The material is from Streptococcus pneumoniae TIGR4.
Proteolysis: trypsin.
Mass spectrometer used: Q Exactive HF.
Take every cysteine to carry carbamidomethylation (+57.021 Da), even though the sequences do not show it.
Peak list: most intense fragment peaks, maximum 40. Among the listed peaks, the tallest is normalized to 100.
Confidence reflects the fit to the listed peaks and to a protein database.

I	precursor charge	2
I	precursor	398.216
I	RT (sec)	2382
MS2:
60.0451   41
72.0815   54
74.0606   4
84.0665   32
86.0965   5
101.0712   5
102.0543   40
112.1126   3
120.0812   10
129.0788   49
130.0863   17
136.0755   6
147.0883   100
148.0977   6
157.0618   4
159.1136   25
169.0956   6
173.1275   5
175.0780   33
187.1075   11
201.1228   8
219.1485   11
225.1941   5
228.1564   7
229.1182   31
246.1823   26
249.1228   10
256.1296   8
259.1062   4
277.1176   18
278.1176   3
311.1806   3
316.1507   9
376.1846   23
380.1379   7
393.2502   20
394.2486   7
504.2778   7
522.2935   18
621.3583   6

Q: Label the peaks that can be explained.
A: 246.1823 y2 | 393.2502 y3 | 522.2935 y4 | 621.3583 y5 | 311.1806 y5++ | 130.0863 y1-NH3 | 504.2778 y4-H2O | 157.0618 b2-H2O | 256.1296 b3-H2O | 60.0451 a1 | 316.1507 int(SVE) | 376.1846 int(VEF) | 72.0815 Imm-V | 102.0543 Imm-E | 120.0812 Imm-F

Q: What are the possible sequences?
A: SSVEFVK
ID confidence: 98%

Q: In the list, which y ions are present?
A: y2, y3, y4 and y5.

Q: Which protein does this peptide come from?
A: Oligopeptide-binding protein AmiA (amiA, P18791), residues 229 to 235.

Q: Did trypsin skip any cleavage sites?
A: Missed sites: 0.